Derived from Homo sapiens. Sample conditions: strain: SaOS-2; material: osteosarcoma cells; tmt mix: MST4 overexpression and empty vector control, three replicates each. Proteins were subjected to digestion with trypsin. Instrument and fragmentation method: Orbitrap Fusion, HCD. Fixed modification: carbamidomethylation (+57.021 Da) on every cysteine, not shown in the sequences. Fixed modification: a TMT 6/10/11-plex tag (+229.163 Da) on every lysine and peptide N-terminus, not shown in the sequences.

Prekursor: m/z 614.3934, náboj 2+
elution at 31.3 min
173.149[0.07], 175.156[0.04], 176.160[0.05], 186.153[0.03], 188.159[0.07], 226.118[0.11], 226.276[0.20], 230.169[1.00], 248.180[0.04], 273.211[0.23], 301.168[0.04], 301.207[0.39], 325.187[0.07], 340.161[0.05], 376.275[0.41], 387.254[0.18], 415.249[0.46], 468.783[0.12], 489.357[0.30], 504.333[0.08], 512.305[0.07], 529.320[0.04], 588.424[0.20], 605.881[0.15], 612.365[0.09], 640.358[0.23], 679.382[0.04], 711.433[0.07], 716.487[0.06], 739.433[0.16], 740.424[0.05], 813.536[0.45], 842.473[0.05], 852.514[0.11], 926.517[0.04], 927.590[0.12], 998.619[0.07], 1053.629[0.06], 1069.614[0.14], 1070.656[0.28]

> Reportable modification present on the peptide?
Modifications to report: none.

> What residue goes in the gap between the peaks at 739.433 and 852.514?
Taking the difference yields 113.081, in agreement with leucine or isoleucine (L/I), residue mass 113.084.

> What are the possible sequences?
ANPQVLK, 99%

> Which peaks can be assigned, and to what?
m/z 376.275: y1
m/z 489.357: y2
m/z 588.424: y3
m/z 716.487: y4
m/z 813.536: y5
m/z 927.590: y6
m/z 301.207: b1
m/z 415.249: b2
m/z 512.305: b3
m/z 640.358: b4
m/z 739.433: b5
m/z 852.514: b6
m/z 273.211: a1
m/z 387.254: a2
m/z 612.365: a4
m/z 711.433: a5
m/z 605.881: parent-NH3++
m/z 226.118: internal PQ
m/z 325.187: internal PQV
m/z 340.161: internal NPQ
m/z 230.169: tag ion